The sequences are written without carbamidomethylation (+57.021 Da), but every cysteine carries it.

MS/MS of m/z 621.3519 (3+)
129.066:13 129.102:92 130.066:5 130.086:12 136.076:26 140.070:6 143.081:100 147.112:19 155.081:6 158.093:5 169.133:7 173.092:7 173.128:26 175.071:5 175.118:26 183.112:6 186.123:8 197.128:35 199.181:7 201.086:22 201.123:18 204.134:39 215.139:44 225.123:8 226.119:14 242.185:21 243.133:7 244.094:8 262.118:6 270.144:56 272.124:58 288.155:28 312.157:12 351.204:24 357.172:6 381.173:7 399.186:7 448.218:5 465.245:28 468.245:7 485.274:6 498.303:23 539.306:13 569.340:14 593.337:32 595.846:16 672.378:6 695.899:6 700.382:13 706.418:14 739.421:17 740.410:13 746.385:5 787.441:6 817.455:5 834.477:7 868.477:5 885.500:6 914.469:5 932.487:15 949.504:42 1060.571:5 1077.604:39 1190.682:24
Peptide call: AAEISSILKDQIKNFGK (very strong)
Modified residues: none | Elemental formula: C83H140N22O26 | Monoisotopic mass: 1861.0309 Da | Precursor mass error: +1.6 ppm | Share of listed intensity explained: 76% | Backbone bonds with an ion: 14 of 16 | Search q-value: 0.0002 | Precursor neutral mass: 1861.034 Da
Ions assigned: {"y1": 147.112, "y2": 204.134, "y3": 351.204, "y4": 465.245, "y5": 593.337, "y6": 706.418, "y7": 834.477, "y8": 949.504, "y9": 1077.604, "y9²⁺": 539.306, "y10": 1190.682, "y10²⁺": 595.846, "y12²⁺": 695.899, "y13²⁺": 739.421, "b2": 143.081, "b3": 272.124, "y1-H2O": 129.102, "y1-NH3": 130.086, "y2-H2O": 186.123, "y4-NH3": 448.218, "y7-NH3": 817.455, "y8-NH3": 932.487, "y9-NH3": 1060.571, "y14-NH3²⁺": 787.441, "AE-CO internal": 173.092, "IS-CO internal": 173.128, "SS internal": 175.071, "IS-H2O internal": 183.112, "AE internal": 201.086, "IS internal": 201.123, "EI-CO internal": 215.139, "EI-H2O internal": 225.123, "LK internal": 242.185, "EI internal": 243.133, "DQ internal": 244.094, "NF internal": 262.118, "ISS-H2O internal": 270.144, "ISS internal": 288.155}

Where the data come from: Taxonomy: Hyphomicrobium sp. MC8b. Recorded for this sample: strain: MC8b; material: cells; medium: mineral minimal medium; time: exponential phase; genome: PRJEB40967. Digestion was done with trypsin. Acquisition was done on Q Exactive HF.